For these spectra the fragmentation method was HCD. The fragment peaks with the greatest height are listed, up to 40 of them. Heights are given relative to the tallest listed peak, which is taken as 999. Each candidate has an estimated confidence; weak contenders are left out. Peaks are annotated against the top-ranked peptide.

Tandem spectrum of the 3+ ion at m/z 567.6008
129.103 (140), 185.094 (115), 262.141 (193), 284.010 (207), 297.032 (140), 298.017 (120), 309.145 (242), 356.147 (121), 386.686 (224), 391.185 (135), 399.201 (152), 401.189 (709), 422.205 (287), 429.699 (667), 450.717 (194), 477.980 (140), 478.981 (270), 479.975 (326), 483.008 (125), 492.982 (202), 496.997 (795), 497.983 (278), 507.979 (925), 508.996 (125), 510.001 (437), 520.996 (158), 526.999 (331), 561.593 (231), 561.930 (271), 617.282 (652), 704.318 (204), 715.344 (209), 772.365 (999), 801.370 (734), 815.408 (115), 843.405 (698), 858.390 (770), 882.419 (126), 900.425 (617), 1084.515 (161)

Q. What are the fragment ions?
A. y2 +KD (262.141); y3 +E (391.185); y5 +PE (617.282); y5²⁺ (309.145); y6 +S (704.318); y7 +P (801.370); y7²⁺ (401.189); y8 +G (858.390); y8²⁺ (429.699); b7 (715.344); b8 +G (772.365); b8²⁺ (386.686); b9 +A (843.405); b9²⁺ (422.205); b10 +G (900.425); b10²⁺ (450.717); b12 +PS (1084.515); b10-H2O (882.419); a9 (815.408); p-H2O³⁺ (561.593); p-NH3³⁺ (561.930); internal-PS (185.094); internal-PEE (356.147)

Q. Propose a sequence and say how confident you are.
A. RLADSGDGAGPSPEEKD
Probability correct: 99%
Also possible: -

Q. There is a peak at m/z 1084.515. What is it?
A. m/z 1084.515 corresponds to b12, i.e. the first 12 residues (RLADSGDGAGPS), charge 1+.

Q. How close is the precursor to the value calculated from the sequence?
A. The error is +9.2 ppm, given a calculated m/z of 567.5956.

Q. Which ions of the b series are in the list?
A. b7, b8, b9, b10 and b12.